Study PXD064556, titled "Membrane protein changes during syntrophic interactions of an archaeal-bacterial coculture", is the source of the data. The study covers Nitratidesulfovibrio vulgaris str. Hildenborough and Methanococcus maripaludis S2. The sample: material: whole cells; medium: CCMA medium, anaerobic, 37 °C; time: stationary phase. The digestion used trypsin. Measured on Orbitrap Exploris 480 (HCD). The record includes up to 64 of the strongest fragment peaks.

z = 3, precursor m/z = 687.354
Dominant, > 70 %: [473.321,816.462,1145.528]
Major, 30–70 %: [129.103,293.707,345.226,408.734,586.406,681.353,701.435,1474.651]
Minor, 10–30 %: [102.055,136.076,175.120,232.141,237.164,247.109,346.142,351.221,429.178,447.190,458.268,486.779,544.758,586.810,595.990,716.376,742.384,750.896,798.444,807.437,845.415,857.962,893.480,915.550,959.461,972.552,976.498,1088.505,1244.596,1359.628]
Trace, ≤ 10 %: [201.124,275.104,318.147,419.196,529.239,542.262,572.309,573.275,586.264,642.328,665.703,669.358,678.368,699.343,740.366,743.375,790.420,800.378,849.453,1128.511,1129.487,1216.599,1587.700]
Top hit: [Gln->pyro-Glu]-QYATIRENEGVDDIKLGR 99%
Modifications: cyclisation to pyroglutamate on the N-terminus
Elemental formula: C88H142N26O31
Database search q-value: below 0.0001
From protein: AhpF family protein/thioredoxin reductase (DVU_0283, Q72FD1)
Position in protein: 422-439
Protein's organism: Nitratidesulfovibrio vulgaris
Order not shown by the fragments: Q1-Y2
Annotation:
- 102.055: E immonium
- 136.076: Y immonium
- 175.120: y1
- 232.141: y2
- 237.164: y4(2+)
- 247.109: a2
- 275.104: b2
- 293.707: y5(2+)
- 318.147: a3
- 345.226: y3
- 346.142: b3
- 351.221: y6(2+)
- 408.734: y7(2+)
- 419.196: a4
- 429.178: b4-18
- 447.190: b4
- 458.268: y8(2+)
- 473.321: y4
- 486.779: y9(2+)
- 529.239: int(RENE)
- 542.262: b5-18
- 544.758: b9(2+)
- 572.309: y15(3+)
- 586.406: y5
- 595.990: y16(3+)
- 681.353: parent-18(3+)
- 699.343: b6-17
- 701.435: y6
- 716.376: b6
- 742.384: y13-17(2+)
- 750.896: y13(2+)
- 798.444: y7-18
- 807.437: y14(2+)
- 816.462: y7
- 845.415: b7
- 849.453: y15-17(2+)
- 857.962: y15(2+)
- 893.480: y16(2+)
- 959.461: b8
- 972.552: y9
- 1088.505: b9
- 1128.511: b10-17
- 1145.528: b10
- 1216.599: a11
- 1244.596: b11
- 1359.628: b12
- 1474.651: b13